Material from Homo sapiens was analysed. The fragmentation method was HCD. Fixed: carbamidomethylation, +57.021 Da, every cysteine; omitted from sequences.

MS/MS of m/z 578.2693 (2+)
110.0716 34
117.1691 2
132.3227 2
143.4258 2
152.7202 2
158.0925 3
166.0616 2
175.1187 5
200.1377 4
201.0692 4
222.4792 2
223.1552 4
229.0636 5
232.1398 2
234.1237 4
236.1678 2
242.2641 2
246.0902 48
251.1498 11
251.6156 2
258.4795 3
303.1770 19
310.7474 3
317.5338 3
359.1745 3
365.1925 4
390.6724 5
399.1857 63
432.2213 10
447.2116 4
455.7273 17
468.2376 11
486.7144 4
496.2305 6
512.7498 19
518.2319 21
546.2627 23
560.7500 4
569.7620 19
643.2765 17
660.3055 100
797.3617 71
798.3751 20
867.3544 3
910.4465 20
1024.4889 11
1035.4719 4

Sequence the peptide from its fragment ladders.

Taking the precursor at m/z 578.2693 with its charge of 2+, we get a neutral mass of 1154.524 Da.

The y-ion series, read from the C-terminus, with a start of 19.018 (water plus a proton):
y1 175.1187: +156.1009 = R
y2 232.1398: +57.0211 = G
y3 303.1770: +71.0372 = A
y4 432.2213: +129.0443 = E
y5 546.2627: +114.0414 = N
y6 660.3055: +114.0428 = N
y7 797.3617: +137.0562 = H
y8 910.4465: +113.0848 = L/I
y9 1024.4889: +114.0424 = N
From the last y ion up to MH+: 131.04 = M

b ladder (N-terminus first), start = proton (1.007):
b2 246.0902: +245.0829 = perhaps M + N (order unknown)
b3 359.1745: +113.0843 = L/I
b4 496.2305: +137.0560 = H

The matched peptide is MNLHNNEAGR, calculated mass 1154.525 Da. Telling L from I takes more than these masses.

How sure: firm, 99%
Fragment matches:
y6 660.3055
y7 797.3617
y7 2+ 399.1857
b2 246.0902
imm(H) 110.0716
y5 546.2627
y8 910.4465
y3 303.1770
y9 2+ 512.7498
y8 2+ 455.7273
y6-NH3 643.2765
y9 1024.4889
a4 468.2376
internal-LH 251.1498
y4 432.2213
b4 496.2305
y1 175.1187
b2-NH3 229.0636
y7-NH3 2+ 390.6724
y8-NH3 2+ 447.2116
internal-LH-CO 223.1552
internal-NLH 365.1925
b3 359.1745
y1-NH3 158.0925
y2 232.1398